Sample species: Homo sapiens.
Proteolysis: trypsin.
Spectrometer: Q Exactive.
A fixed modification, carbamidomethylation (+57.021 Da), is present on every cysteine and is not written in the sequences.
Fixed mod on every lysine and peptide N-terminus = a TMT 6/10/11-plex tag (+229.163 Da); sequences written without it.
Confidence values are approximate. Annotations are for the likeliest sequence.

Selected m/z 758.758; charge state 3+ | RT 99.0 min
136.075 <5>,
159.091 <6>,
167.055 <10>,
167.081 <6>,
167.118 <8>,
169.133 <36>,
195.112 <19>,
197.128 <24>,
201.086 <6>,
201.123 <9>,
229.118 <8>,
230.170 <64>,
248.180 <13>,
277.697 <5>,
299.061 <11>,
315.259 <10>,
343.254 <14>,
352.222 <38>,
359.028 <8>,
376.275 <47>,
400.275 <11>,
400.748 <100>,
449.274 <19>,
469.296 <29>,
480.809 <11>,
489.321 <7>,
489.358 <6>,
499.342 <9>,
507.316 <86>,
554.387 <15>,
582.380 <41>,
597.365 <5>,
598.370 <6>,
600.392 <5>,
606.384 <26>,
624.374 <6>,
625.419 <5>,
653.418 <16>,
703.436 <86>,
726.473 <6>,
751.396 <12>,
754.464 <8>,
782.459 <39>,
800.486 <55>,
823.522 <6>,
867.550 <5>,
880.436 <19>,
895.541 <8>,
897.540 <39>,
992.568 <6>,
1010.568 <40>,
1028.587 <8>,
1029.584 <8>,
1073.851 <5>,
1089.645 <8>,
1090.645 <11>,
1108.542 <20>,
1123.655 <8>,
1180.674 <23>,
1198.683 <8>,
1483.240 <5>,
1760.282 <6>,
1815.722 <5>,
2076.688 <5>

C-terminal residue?
It is lysine (K).

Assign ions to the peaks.
376.275 is y1+ | 507.316 is y2+ | 606.384 is y3+ | 703.436 is y4+ | 352.222 is y4++ | 800.486 is y5+ | 400.748 is y5++ | 897.540 is y6+ | 449.274 is y6++ | 343.254 is b1+ | 400.275 is b2+ | 751.396 is b5+ | 880.436 is b6+ | 1108.542 is b8+ | 469.296 is b3-H3PO4+ | 582.380 is b4-H3PO4+ | 653.418 is b5-H3PO4+ | 782.459 is b6-H3PO4+ | 895.541 is b7-H3PO4+ | 1010.568 is b8-H3PO4+ | 1123.655 is b9-H3PO4+ | 1180.674 is b10-H3PO4+ | 315.259 is a1+ | 167.118 is internal PP-CO | 169.133 is internal VP-CO | 195.112 is internal PP | 197.128 is internal VP | 201.086 is internal AE | 201.123 is internal ID-CO | 229.118 is internal ID | 230.170 is intact tag

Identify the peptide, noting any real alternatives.
LGS(ph)IAEIDLGVPPPVMK
Probability: 99%

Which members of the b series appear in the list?
b1, b2, b5, b6 and b8.